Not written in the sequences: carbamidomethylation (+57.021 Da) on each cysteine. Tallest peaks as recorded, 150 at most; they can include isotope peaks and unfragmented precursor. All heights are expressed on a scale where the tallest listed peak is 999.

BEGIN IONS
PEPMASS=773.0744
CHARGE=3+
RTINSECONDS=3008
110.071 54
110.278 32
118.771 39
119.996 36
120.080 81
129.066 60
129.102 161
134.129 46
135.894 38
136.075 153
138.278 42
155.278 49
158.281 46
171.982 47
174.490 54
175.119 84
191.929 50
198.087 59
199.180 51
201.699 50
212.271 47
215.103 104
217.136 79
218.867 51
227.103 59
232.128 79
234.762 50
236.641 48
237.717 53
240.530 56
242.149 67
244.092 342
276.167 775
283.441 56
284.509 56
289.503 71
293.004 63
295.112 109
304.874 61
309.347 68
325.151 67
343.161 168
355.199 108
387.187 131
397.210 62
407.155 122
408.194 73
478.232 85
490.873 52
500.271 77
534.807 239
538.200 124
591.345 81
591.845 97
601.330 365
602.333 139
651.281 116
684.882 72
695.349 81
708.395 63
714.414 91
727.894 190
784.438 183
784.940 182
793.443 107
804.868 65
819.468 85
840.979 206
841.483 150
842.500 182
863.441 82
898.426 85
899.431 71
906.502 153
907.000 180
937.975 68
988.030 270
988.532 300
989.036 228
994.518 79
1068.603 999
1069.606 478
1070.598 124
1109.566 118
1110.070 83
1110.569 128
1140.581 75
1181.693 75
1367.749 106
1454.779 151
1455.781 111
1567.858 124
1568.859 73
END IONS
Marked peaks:
* 1068.603 = y9
* 276.167 = y2
* 1069.606 = y9 13C
* 601.330 = y5
* 244.092 = int. DQ
* 988.532 = y17++ 13C
* 988.030 = y17++
* 534.807 = y9++
* 989.036 = y17++ 13C2
* 840.979 = y15++
* 727.894 = y13++
* 784.438 = y14++
* 842.500 = y7
* 784.940 = y14++ 13C
* 907.000 = y16++ 13C
* 343.161 = b3
* 136.075 = Y immonium
* 906.502 = y16++
* 1454.779 = y13
* 841.483 = y15++ 13C
* 602.333 = y5 13C
* 387.187 = int. LSGE
* 1110.569 = y19++ 13C2
* 538.200 = int. DQYM
* 1567.858 = y14
* 407.155 = int. DQY
* 1109.566 = y19++
* 1455.781 = y13 13C
* 295.112 = int. YM
* 355.199 = int. PEK
* 1367.749 = y12
* 215.103 = b2
* 591.845 = y10++ 13C
* 714.414 = y6
* 175.119 = y1
* 1110.070 = y19++ 13C
* 863.441 = b7
* 591.345 = y10++
* 1181.693 = y10
* 1568.859 = y14 13C
* 408.194 = int. YMI
* 325.151 = b3-H2O
* 397.210 = int. GEIP
* 227.103 = int. PE
Putative peptide: VDQYMILSGEIPEKLPLDTR
Confidence: very strong
Close rivals: none
Modified residues: none; Molecular formula: C103H169N25O33S; Calculated monoisotopic mass: 2316.2035 Da; Bond coverage: 15 of 19; Neutral mass: 2316.201 Da; Order not fixed by the main ion series: G9-E10, P12-E13, P16-D18

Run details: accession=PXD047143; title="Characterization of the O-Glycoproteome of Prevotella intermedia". Sampled organism(s): Prevotella intermedia ATCC 25611 = DSM 20706. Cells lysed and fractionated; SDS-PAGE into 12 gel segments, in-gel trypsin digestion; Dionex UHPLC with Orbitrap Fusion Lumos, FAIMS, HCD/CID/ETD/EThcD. Sample conditions: strain: ATCC 25611. Cleavage enzyme: trypsin. Measurements were performed with Orbitrap Fusion Lumos as the instrument.